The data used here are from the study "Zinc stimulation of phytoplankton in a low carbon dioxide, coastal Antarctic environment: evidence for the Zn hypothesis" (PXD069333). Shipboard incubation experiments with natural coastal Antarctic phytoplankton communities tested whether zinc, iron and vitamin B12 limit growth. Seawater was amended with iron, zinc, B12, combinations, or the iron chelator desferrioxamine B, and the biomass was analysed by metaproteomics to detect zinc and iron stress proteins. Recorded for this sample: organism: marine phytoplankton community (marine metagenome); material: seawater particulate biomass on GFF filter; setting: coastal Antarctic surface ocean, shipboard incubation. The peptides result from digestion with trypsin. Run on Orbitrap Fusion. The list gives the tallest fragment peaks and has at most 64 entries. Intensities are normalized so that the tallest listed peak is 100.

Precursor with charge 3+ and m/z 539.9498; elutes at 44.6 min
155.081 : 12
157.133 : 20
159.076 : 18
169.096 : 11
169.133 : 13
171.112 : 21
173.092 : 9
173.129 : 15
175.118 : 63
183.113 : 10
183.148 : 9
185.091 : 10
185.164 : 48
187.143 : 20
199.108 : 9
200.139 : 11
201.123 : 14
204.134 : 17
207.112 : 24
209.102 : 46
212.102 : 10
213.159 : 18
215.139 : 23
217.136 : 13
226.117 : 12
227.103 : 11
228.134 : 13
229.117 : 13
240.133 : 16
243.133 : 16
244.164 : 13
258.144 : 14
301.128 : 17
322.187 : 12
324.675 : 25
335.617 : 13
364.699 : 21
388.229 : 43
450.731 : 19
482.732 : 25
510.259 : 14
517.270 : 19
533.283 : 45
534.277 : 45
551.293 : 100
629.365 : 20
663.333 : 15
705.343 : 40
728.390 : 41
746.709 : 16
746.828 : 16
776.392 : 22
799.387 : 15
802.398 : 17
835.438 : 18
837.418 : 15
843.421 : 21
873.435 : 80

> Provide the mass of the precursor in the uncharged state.
Multiplying (m/z − 1.00728) by 3 gives a neutral mass of 1616.828 Da.

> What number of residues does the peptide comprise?
Peptide length = 16 residues.

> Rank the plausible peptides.
1. AHLQTPPPASTEGVGR, 99%

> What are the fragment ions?
159.076: int AS; 169.096: int PA; 171.112: int TP-CO; 175.118: y1; 199.108: int TP; 209.102: b2; 322.187: b3; 324.675: b6++; 388.229: y4; 517.270: y5; 533.283: b5-H2O; 534.277: y11++; 551.293: b5; 705.343: y7; 776.392: y8; 873.435: y9

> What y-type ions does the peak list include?
y1, y4, y5, y7, y8, y9 and y11.

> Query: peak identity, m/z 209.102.
What appears at m/z 209.102 is b2, namely the first 2 residues (AH), charge 1+.

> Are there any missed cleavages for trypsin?
None were missed.